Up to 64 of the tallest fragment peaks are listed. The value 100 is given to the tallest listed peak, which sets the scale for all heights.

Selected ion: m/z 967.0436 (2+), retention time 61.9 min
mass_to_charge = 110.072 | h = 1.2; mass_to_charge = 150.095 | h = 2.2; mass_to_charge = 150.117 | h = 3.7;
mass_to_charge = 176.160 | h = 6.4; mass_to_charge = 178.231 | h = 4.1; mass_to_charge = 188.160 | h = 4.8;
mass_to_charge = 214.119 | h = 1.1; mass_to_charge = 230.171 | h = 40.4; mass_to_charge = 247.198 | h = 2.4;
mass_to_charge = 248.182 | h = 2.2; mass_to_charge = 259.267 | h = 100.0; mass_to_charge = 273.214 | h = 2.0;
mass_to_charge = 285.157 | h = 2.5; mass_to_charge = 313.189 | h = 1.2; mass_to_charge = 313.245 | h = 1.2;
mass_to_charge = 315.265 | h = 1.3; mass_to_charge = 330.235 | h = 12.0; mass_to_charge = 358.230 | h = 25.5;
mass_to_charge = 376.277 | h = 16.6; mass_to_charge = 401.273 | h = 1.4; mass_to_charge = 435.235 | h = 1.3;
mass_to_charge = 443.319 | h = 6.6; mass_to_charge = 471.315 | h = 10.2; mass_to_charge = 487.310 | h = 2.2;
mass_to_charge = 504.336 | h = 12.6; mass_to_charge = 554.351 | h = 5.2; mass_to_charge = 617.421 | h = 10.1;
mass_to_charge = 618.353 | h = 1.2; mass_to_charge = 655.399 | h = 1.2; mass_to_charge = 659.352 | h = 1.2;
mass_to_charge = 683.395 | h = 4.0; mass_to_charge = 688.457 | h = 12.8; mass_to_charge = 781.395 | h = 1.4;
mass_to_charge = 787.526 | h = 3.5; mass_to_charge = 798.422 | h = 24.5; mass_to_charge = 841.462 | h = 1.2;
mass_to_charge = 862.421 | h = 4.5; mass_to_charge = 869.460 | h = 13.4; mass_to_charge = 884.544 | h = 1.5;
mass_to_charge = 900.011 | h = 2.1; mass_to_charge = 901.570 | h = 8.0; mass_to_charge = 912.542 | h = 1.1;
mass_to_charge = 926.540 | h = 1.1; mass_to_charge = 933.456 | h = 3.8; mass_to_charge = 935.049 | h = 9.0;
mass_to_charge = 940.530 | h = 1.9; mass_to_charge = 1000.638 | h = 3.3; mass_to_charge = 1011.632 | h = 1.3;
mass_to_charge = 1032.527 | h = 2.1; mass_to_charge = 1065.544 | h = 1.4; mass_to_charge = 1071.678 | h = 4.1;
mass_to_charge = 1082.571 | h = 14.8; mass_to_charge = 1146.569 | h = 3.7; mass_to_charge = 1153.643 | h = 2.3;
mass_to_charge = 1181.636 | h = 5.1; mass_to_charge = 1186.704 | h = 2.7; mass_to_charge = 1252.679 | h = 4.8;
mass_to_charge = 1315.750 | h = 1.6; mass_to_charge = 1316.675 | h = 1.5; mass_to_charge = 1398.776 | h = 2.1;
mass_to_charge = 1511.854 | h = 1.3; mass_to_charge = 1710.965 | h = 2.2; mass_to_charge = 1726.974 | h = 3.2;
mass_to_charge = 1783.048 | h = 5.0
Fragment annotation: 376.28 = y1 +K[TMT6plex] | 504.34 = y2 +Q | 617.42 = y3 +L | 688.46 = y4 +A | 787.53 = y5 +V | 901.57 = y6 +N | 1000.64 = y7 +V | 1071.68 = y8 +A | 1186.70 = y9 +D | 1315.75 = y10 +E | 358.23 = b1 +[TMT6plex]-Q | 471.32 = b2 +L | 618.35 = b3 +M[Oxidation] | 862.42 = b5 +ED | 933.46 = b6 +A | 1032.53 = b7 +V | 1146.57 = b8 +N | 1316.68 = b10 +VA | 487.31 = y2-NH3 | 884.54 = y6-NH3 | 1398.78 = y11-CH4SO | 554.35 = b3-CH4SO | 683.40 = b4-CH4SO | 798.42 = b5-CH4SO | 869.46 = b6-CH4SO | 1082.57 = b8-CH4SO | 1181.64 = b9-CH4SO | 1252.68 = b10-CH4SO | 330.24 = a1 | 443.32 = a2 | 935.05 = p-CH4SO++ | 285.16 = internal AVN | 313.19 = internal VNV | 230.17 = whole tag
First choice: [TMT6plex]-QLM[Oxidation]EDAVNVALQK[TMT6plex] 0.99
Precursor error: -1.5 ppm
Share of listed intensity explained: 63%
Observed mass: 1932.073 Da

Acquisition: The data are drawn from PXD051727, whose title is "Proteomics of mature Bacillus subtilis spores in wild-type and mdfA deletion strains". This one is from Bacillus subtilis PY79. Sample conditions: strain: PY79; material: mature spores; extract: high pH reversed-phase peptide fraction; fraction: 4. Digestion was done with trypsin. MS instrument: Orbitrap Fusion.